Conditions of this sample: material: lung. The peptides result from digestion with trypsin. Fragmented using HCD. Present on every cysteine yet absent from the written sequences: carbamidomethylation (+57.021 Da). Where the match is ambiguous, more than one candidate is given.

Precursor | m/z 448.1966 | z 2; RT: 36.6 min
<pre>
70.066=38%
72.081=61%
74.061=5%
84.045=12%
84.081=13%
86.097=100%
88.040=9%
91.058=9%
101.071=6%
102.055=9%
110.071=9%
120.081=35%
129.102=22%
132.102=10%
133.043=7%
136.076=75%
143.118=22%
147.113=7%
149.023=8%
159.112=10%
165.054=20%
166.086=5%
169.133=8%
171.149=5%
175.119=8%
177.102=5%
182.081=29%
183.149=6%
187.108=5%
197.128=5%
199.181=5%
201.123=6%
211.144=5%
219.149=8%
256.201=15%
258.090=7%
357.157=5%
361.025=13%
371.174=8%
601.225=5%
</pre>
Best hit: unknown
Measured neutral mass: 894.379 Da